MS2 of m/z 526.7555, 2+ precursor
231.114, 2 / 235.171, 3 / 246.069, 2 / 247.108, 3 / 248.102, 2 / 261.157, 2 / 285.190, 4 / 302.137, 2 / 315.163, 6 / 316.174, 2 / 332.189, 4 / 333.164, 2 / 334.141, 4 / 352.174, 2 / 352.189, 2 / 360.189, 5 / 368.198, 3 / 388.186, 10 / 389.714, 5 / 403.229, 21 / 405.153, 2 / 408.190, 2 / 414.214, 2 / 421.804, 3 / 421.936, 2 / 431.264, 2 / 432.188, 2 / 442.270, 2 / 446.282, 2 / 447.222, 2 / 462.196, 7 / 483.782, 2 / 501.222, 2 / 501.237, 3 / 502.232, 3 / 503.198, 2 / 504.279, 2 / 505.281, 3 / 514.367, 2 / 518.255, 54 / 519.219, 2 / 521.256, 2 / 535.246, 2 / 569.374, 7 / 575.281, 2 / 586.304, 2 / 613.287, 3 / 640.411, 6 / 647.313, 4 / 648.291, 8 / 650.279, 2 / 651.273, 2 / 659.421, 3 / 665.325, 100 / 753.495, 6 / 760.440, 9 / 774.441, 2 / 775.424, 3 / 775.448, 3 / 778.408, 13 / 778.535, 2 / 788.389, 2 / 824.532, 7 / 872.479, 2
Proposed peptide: (-17.03)-QYIFDAQGK
ID confidence: 99%
Modified residues: cyclisation to pyroglutamate on the N-terminus
Theoretical neutral mass: 1051.4975 Da
Intensity explained: 68%
Backbone bonds with an ion: 5 of 8
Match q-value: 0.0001
Source protein: TonB-dependent outer membrane receptor (CCNA_01155, A0A0H3C8S1)
Protein positions: 244-252
Protein's organism: Caulobacter vibrioides
Order not fixed by the main ion series: Q1-Y2, Q7-K9
Labelled peaks: 665.325 y6; 518.255 y5; 403.229 y4; 778.408 y7; 388.186 b3; 648.291 y6-NH3; 462.196 FDAQ internal; 315.163 y3-NH3; 389.714 y7^2; 360.189 a3; 332.189 y3; 647.313 y6-H2O; 334.141 FDA internal; 501.237 y5-NH3; 247.108 a2; 261.157 IF internal; 535.246 b4; 333.164 y6^2; 447.222 IFDA internal; 650.279 b5

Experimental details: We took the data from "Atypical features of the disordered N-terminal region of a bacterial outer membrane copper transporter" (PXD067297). Species sampled: Caulobacter vibrioides NA1000. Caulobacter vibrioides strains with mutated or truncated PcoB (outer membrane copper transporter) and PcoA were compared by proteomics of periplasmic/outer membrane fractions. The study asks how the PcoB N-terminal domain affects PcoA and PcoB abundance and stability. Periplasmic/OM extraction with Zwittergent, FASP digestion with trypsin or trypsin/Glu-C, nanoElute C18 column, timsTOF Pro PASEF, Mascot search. Sample details: strain: NA1000; medium: PYE. The digest was prepared with trypsin. Which instrument? timsTOF Pro.